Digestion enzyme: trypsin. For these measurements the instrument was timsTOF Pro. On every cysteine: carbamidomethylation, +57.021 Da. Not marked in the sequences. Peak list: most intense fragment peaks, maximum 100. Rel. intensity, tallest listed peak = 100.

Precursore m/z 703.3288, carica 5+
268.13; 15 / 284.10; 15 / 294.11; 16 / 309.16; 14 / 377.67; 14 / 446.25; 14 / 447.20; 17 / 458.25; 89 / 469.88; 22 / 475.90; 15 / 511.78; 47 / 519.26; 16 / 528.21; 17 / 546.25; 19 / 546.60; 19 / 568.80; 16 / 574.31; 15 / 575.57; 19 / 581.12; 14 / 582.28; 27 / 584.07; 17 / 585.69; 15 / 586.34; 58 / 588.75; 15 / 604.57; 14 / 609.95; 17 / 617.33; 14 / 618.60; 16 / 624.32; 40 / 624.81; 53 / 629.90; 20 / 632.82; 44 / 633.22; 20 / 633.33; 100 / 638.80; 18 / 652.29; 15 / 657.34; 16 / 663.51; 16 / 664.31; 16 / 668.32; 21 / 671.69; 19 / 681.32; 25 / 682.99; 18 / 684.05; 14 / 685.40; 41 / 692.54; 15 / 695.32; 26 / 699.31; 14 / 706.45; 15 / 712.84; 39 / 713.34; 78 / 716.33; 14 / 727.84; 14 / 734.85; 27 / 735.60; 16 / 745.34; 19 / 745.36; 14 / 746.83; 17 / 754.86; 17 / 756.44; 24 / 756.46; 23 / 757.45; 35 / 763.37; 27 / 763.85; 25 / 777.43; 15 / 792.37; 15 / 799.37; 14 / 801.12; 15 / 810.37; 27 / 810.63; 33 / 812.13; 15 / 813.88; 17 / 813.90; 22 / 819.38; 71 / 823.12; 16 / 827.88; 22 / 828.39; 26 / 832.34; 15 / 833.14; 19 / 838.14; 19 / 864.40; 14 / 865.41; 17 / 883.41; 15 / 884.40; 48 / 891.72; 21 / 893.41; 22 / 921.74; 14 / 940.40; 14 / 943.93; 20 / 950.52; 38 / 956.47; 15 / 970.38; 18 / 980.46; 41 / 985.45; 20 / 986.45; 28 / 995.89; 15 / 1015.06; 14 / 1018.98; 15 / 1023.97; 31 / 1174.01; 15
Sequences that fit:
  FQGLQHLLCTHMSTMTTTCQDAGHAVKPWR (prob. 0.99)
Mods: only the fixed ones | Molecular formula: C150H234N46O44S4 | Calculated mass: 3511.6370 Da | Error: -8.4 ppm | Share of listed intensity explained: 37% | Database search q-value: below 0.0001 | Neutral mass: 3511.608 Da | Residues the ladder does not order: F1-Q5, H6-H11, D21-A22, G23-H24, P28-R30
Fragment matches: y3 458.25 | b14-NH3++ 819.38 | y4 586.34 | y11-NH3++ isotope 624.81 | b15-H2O++ 884.40 | y11++ 632.82 | y17++ 980.46 | y5 685.40 | y11-NH3++ 624.32 | y12++ 712.84 | y8 950.52 | y18++ 1023.97 | y13++ 763.37 | b14++ isotope 828.39 | y6 756.46 | y14++ 813.90 | b15++ 893.41 | b14++ 827.88 | b11++ 668.32 | b17-H2O++ 985.45 | b16++ 943.93 | y18+++ 682.99 | y13-NH3++ 754.86 | y10++ 568.80 | b5 574.31 | y15++ 864.40